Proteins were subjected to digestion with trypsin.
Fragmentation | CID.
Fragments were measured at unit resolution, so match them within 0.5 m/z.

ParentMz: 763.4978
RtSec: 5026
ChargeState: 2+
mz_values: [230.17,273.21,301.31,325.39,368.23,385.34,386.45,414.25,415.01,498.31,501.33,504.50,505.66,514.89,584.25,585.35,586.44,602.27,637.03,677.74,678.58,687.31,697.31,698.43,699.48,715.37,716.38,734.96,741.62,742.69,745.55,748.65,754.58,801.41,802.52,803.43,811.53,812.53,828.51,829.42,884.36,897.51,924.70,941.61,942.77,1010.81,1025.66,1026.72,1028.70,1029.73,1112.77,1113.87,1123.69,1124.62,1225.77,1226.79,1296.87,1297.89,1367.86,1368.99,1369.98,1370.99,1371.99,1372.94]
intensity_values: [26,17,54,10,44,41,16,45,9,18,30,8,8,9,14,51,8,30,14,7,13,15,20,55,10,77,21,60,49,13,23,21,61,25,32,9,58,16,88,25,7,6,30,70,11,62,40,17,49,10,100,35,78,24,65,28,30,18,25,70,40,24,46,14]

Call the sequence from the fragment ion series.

For precursor m/z 763.4978 and charge 2+: neutral mass 1524.981 Da.

y ladder as read from the C-terminus, with water plus a proton (19.018) as the base:
y? 385.34: +366.32 = unidentified residues
y? 498.31: +112.97 = L/I
y? 585.35: +87.04 = S
y? 698.43: +113.08 = L/I
y? 811.53: +113.10 = L/I
y? 924.70: +113.17 = L/I
y? 1025.66: +100.96 = T
y? 1112.77: +87.11 = S
y? 1225.77: +113.00 = L/I
Beyond the last y ion, up to the whole peptide (MH+): 300.22 = A with the terminal +229.16

b series (read from the N-terminus; start 1.007, a proton):
b1 301.31: +300.30 = A with the terminal +229.16
b2 414.25: +112.94 = L/I
b3 501.33: +87.08 = S
b4 602.27: +100.94 = T
b5 715.37: +113.10 = L/I
b6 828.51: +113.14 = L/I
b7 941.61: +113.10 = L/I
b8 1028.70: +87.09 = S

Partial sequence: [TMT6plex]-ALSTLLLSL{366.32}. L stands for leucine or isoleucine, which have the same mass.

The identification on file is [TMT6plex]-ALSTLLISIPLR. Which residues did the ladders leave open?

Gap 366.32 -> PLR (366.238)
Peptide mass: 1524.981 Da (calculated).

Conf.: 99%
Annotation:
| m/z | ion |
|---|---|
| 385.34 | y3 |
| 498.31 | y4 |
| 585.35 | y5 |
| 698.43 | y6 |
| 811.53 | y7 |
| 924.70 | y8 |
| 1025.66 | y9 |
| 1112.77 | y10 |
| 1225.77 | y11 |
| 301.31 | b1 |
| 414.25 | b2 |
| 501.33 | b3 |
| 602.27 | b4 |
| 715.37 | b5 |
| 828.51 | b6 |
| 941.61 | b7 |
| 1028.70 | b8 |
| 504.50 | y9-H2O++ |
| 584.25 | b4-H2O |
| 697.31 | b5-H2O |
| 1123.69 | b9-H2O |
| 273.21 | a1 |
| 754.58 | precursor-H2O++ |
| 586.44 | y5 iso1 |
| 699.48 | y6 iso1 |
| 716.38 | b5 iso1 |
| 812.53 | y7 iso1 |
| 829.42 | b6 iso1 |
| 942.77 | b7 iso1 |
| 1026.72 | y9 iso1 |
| 1029.73 | b8 iso1 |
| 1113.87 | y10 iso1 |
| 1124.62 | b9-H2O iso1 |
| 1226.79 | y11 iso1 |